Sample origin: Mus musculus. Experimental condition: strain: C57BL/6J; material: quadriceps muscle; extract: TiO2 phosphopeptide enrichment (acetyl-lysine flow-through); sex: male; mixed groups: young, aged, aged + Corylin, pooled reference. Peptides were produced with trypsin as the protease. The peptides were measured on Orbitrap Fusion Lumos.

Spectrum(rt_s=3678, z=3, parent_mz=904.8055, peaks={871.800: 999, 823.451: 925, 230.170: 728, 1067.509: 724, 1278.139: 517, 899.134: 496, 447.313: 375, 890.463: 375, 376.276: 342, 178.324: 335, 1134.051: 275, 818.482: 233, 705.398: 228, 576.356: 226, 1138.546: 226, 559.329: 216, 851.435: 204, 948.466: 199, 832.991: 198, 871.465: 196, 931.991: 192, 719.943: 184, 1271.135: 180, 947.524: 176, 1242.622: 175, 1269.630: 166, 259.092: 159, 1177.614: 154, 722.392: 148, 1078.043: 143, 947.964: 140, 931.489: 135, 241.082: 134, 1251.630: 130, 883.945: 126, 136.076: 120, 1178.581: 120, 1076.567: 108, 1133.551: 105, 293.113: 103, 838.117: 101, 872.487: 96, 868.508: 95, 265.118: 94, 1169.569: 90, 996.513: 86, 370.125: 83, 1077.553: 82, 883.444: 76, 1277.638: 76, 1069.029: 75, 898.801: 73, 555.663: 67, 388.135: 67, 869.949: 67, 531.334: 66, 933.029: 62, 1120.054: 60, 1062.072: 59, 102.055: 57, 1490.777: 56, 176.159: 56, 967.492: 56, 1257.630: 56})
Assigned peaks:
| m/z | ion |
|---|---|
| 102.055 | immonium E |
| 136.076 | immonium Y |
| 230.170 | whole tag |
| 241.082 | int. EE-H2O |
| 259.092 | int. EE |
| 265.118 | int. YE-CO |
| 293.113 | int. YE |
| 376.276 | y1 |
| 447.313 | y2 |
| 531.334 | a2 |
| 559.329 | b2 |
| 576.356 | y3 |
| 705.398 | y4 |
| 722.392 | b3 |
| 818.482 | y5 |
| 823.451 | y12^2 |
| 851.435 | b4 |
| 883.444 | b12^2 |
| 883.945 | b12^2 isotope |
| 898.801 | parent-H2O^3 |
| 899.134 | parent-NH3^3 |
| 931.489 | y14^2 |
| 931.991 | y14^2 isotope |
| 947.524 | y6 |
| 947.964 | b13^2 |
| 948.466 | b13^2 isotope |
| 1067.509 | b6 |
| 1069.029 | b15^2 |
| 1076.567 | y7 |
| 1133.551 | b16^2 |
| 1134.051 | b16^2 isotope |
| 1138.546 | b7 |
| 1177.614 | y8 |
| 1251.630 | b8 |
Plausible peptides:
1) [+229.1629]-TK[+100.0160]YETDAIQRTEELEEAK[+229.1629] | 0.90
Modified residues: a TMT 6/10/11-plex tag on the N-terminus, succinylation on K2 and a TMT 6/10/11-plex tag on K18
Error: +1.5 ppm
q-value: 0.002
Neutral mass: 2711.395 Da
Order taken from the database: T1-K2, T5-D6, Q9-R10